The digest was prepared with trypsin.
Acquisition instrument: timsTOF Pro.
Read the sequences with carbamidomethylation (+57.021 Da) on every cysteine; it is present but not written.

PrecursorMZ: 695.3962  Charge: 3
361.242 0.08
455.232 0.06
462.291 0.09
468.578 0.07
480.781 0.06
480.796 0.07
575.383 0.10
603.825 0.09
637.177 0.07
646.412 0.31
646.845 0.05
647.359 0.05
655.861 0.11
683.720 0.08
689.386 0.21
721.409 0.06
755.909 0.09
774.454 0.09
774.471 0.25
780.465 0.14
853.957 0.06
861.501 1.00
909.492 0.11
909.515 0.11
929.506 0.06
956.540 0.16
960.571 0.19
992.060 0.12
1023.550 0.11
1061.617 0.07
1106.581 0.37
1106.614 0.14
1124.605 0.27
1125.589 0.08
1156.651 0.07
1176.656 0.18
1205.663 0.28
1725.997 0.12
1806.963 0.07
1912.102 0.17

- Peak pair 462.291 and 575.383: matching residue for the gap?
  Peak-to-peak difference 113.092; matches leucine or isoleucine (L/I), residue mass 113.084.

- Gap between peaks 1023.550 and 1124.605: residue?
  Gap: 101.055 | Match: threonine (T) | Residue mass: 101.048

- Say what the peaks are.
  361.242 is y3 | 462.291 is y4 | 480.796 is y9++ | 575.383 is y5 | 603.825 is b13-NH3++ | 646.412 is y6 | 646.845 is b14-H2O++ | 655.861 is b14++ | 689.386 is parent-H2O+++ | 774.471 is y7 | 780.465 is b8 | 853.957 is b18-NH3++ | 861.501 is y8 | 909.515 is b9 | 956.540 is y19++ | 960.571 is y9 | 992.060 is y20++ | 1023.550 is b11 | 1061.617 is y10 | 1106.581 is b12-H2O | 1124.605 is b12 | 1205.663 is b13-H2O | 1806.963 is b19-H2O | 1912.102 is y19

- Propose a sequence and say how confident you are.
  TAGLRPLAEGGTVSQALTTLK (almost certain, 99%)

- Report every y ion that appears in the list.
  y3, y4, y5, y6, y7, y8, y9, y10, y19 and y20.